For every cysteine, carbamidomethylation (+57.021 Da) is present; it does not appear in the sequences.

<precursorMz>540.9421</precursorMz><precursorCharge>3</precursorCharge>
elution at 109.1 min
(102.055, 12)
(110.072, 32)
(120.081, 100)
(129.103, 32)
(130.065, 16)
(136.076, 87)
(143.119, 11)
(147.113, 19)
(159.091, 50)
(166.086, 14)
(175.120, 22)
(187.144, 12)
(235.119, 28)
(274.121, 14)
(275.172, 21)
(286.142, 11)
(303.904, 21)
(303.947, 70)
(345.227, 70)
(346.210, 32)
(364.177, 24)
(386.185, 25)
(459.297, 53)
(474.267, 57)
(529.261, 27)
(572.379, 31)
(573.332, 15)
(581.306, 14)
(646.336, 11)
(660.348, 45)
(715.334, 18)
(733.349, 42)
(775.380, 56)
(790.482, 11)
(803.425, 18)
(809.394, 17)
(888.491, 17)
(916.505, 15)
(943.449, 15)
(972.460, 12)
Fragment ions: {"y1": 175.12, "y3": 345.23, "y4": 474.27, "y5": 660.35, "y6": 775.38, "b2": 235.12, "b4": 529.26, "b6": 733.35, "b3-H2O": 364.18, "b6-H2O": 715.33, "b8-H2O": 943.45, "GLD internal": 286.14, "imm(E)": 102.06, "imm(H)": 110.07, "imm(F)": 120.08, "imm(W)": 159.09}
Top candidate: HPFFFGLDWEGLR - very likely
Precursor mass error: +9.8 ppm
Intensity explained: 51%
Bond coverage: 8 of 12
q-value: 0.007
From protein: Myotonin-protein kinase (Dmpk, P54265)
Measured neutral mass: 1619.804 Da

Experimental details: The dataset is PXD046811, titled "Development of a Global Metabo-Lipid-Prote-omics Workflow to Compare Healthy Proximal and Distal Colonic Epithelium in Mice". The sample was obtained from Mus musculus. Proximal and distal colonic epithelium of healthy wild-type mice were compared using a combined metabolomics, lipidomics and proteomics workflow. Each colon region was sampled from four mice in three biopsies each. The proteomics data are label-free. Sample conditions: genotype: wild type; health: healthy. The proteins had been digested by trypsin. Run on Q Exactive HF-X, fragmented with HCD.